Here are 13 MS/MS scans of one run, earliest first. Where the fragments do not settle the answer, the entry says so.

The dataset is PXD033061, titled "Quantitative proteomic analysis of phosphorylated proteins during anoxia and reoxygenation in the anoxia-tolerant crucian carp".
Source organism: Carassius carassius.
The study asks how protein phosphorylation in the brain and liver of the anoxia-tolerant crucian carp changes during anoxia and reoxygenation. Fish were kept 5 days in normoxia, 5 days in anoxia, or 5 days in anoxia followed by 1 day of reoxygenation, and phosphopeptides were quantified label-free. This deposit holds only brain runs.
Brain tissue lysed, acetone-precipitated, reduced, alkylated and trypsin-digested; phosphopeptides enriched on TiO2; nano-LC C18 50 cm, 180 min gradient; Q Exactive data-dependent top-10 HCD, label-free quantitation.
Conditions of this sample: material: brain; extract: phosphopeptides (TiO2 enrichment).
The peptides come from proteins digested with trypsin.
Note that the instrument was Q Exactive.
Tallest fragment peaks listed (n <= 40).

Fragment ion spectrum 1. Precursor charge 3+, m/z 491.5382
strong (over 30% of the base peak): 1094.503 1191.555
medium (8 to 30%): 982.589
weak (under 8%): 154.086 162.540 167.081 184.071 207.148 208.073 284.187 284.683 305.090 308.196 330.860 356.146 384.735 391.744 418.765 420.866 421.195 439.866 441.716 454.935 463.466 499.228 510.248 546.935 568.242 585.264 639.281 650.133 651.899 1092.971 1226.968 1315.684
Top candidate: GGS(ph)PPDRTDMFGR, probability 90%
Backbone bonds with an ion: 5 of 12
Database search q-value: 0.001
Peak annotations: 184.071 [b3-H3PO4], 441.716 [y7^2+], 499.228 [y8^2+], 510.248 [y4], 585.264 [internal-PDRTD], 1094.503 [y9], 1191.555 [y10]

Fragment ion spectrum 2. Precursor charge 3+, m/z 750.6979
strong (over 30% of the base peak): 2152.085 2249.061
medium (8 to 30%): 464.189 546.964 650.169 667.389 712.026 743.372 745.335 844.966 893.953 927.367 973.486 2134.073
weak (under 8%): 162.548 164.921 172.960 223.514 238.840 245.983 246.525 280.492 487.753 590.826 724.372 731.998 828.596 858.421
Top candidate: (pyro)-QSQHALLRPSNNSS(ph)PNPAIR, probability 45%; or (pyro)-QSQHALLRPSNNS(ph)SPNPAIR, probability 10%; or (pyro)-QSQHALLRPS(ph)NNSSPNPAIR, probability 5%; or anything else, probability 40%
Peak annotations, taking the likeliest candidate: 464.189 [b4], 667.389 [y6], 844.966 [y16-H3PO4^2+], 893.953 [y16^2+]

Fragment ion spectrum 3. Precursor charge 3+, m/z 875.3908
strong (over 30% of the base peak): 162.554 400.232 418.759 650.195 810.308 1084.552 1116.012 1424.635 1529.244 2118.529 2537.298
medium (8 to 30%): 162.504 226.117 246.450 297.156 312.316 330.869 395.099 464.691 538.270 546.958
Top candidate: APQPGSPNYC(cam)KPDALAM(ox)ATAS(ph)PQR, probability 50%; or APQPGSPNYC(cam)KPDALAM(ox)AT(ph)ASPQR, probability 10%; or anything else, probability 40%
Peak annotations, taking the likeliest candidate: 297.156 [b3], 400.232 [y3], 538.270 [b6], 1424.635 [y13]

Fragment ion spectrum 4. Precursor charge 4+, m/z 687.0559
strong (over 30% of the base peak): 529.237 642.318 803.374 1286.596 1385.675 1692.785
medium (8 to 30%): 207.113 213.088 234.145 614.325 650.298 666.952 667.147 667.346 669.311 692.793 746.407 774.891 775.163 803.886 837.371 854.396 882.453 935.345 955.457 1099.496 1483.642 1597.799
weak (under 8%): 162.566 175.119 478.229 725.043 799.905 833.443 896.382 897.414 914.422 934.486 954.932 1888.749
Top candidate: AGREDIPDTSGYVSAYKGQGS(ph)YESK, probability 80%; or AGREDIPDTSGYVSAYKGQGSYES(ph)K, probability 10%
Peak annotations, taking the likeliest candidate: 213.088 [internal-PD], 234.145 [y2], 478.229 [b9^2+], 529.237 [b5], 614.325 [a6], 642.318 [b6], 692.793 [y12^2+], 803.374 [y15-H3PO4^2+], 837.371 [b8-NH3], 854.396 [b8], 897.414 [b17-NH3^2+], 935.345 [y8], 954.932 [y18-H3PO4^2+], 955.457 [b9], 1099.496 [b11], 1286.596 [y12-H3PO4], 1385.675 [y13-H3PO4], 1483.642 [y13], 1692.785 [y16-H3PO4]

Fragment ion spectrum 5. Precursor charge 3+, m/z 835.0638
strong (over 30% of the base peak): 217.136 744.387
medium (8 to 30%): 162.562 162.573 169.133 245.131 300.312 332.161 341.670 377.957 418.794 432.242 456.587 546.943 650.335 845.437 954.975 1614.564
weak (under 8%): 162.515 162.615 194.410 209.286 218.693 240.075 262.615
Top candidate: IMSFTQDKTQTS(ph)PITPSQPTSK, probability 45%; or IMSFTQDKTQT(ph)SPITPSQPTSK, probability 5%; or anything else, probability 50%
Peak annotations, taking the likeliest candidate: 217.136 [a2], 245.131 [b2], 332.161 [b3], 432.242 [y4], 744.387 [y7], 845.437 [y8]

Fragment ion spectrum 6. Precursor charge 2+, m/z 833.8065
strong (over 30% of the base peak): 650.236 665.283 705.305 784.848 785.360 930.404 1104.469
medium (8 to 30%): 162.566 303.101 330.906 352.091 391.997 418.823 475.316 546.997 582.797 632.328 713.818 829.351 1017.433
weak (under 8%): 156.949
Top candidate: TT(ph)S(ph)LSSTYSMEGSR, probability 35%; or T(ph)TS(ph)LSSTYSMEGSR, probability 35%; or T(ph)T(ph)SLSSTYSMEGSR, probability 20%
Peak annotations, taking the likeliest candidate: 352.091 [b3-H3PO4], 829.351 [y7], 930.404 [y8], 1017.433 [y9], 1104.469 [y10]

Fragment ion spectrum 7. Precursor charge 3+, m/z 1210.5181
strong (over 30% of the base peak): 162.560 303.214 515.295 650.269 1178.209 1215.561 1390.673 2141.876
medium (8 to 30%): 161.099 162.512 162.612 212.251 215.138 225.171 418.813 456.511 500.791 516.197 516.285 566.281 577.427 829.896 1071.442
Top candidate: M(ox)LPHAPGVQMQAIPEDAVQEDS(ph)GDEEEDPDKR, probability 55%; or anything else, probability 45%
Peak annotations: 303.214 [y2], 515.295 [y4], 566.281 [b5], 1071.442 [y19-H3PO4^2+], 1390.673 [b13], 2141.876 [y19-H3PO4]

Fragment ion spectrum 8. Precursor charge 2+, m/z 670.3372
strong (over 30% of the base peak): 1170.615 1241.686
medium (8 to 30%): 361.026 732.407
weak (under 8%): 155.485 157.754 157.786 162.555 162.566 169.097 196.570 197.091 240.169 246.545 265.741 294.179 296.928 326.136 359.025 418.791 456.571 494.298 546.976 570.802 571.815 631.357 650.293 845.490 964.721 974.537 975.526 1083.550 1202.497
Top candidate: VS(ph)VELTHSLFK, probability 90%
Backbone bonds with an ion: 6 of 10
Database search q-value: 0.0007
Peak annotations: 169.097 [b2-H3PO4], 294.179 [y2], 494.298 [y4], 571.815 [y10-H3PO4^2+], 631.357 [y5], 732.407 [y6], 845.490 [y7], 974.537 [y8]

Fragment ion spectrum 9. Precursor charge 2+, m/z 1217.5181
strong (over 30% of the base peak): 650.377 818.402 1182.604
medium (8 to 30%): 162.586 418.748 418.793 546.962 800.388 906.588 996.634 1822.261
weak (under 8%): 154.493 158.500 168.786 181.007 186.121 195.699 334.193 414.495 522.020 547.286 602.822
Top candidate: S(ph)ASTS(ph)PSQAFQPGPIPSSGAGSQK, probability 15%; or SASTS(ph)PS(ph)QAFQPGPIPSSGAGSQK, probability 15%; or SAS(ph)TS(ph)PSQAFQPGPIPSSGAGSQK, probability 10%; or SAST(ph)S(ph)PSQAFQPGPIPSSGAGSQK, probability 5%; or anything else, probability 55%
Peak annotations, taking the likeliest candidate: 547.286 [y6], 800.388 [y9-H2O], 818.402 [y9], 1182.604 [y13]

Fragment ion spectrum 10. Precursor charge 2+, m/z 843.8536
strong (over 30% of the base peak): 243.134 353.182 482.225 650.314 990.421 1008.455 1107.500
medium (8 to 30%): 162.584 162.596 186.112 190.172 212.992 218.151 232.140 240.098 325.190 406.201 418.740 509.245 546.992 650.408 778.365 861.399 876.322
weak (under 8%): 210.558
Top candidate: (pyro)-QQLEVETS(ph)AENYGR, probability 90%; or (pyro)-QQLEVET(ph)SAENYGR, probability 5%
Backbone bonds with an ion: 6 of 13
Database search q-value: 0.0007
Peak annotations, taking the likeliest candidate: 232.140 [y2], 240.098 [b2], 243.134 [internal-LE], 325.190 [a3], 353.182 [b3], 482.225 [b4], 509.245 [y4], 876.322 [y7], 1107.500 [y10-H3PO4]

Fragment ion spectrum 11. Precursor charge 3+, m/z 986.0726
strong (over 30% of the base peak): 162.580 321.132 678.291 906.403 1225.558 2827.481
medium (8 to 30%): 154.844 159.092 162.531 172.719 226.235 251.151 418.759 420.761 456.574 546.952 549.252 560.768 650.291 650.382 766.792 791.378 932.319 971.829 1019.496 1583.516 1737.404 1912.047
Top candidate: LHKTEDGEWEWS(ph)DDELDLESEEGK, probability 85%; or anything else, probability 15%
Backbone bonds with an ion: 7 of 23
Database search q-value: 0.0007
Peak annotations: 159.092 [imm(W)], 251.151 [b2], 549.252 [y5], 678.291 [y6], 791.378 [y7], 906.403 [y8], 1019.496 [y9], 1225.558 [b10]

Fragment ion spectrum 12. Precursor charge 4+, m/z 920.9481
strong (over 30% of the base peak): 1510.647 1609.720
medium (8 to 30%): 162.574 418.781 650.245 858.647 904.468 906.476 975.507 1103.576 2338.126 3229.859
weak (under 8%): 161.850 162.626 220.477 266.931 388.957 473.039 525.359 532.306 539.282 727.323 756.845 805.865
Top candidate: RIQSDVTHS(ph)AMFGVPVSQSTQQLQAATAEASLNK, probability 25%; or RIQS(ph)DVTHSAMFGVPVSQSTQQLQAATAEASLNK, probability 20%; or RIQSDVT(ph)HSAMFGVPVSQSTQQLQAATAEASLNK, probability 10%; or anything else, probability 45%
Peak annotations, taking the likeliest candidate: 532.306 [y5], 539.282 [b10-H3PO4^2+], 727.323 [b12^2+], 904.468 [y9], 975.507 [y10], 1103.576 [y11], 1510.647 [b13], 1609.720 [b14]

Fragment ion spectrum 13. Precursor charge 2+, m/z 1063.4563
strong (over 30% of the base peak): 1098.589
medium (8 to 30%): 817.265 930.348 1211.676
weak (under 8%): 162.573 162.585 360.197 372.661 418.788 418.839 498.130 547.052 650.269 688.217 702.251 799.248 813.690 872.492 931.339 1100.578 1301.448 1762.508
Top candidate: DSS(ph)DDWEIPEGQITLGQR, probability 50%; or DS(ph)SDDWEIPEGQITLGQR, probability 40%
Peak annotations, taking the likeliest candidate: 360.197 [y3], 688.217 [b6-H3PO4], 817.265 [b7-H3PO4], 872.492 [y8], 930.348 [b8-H3PO4], 1098.589 [y10], 1211.676 [y11]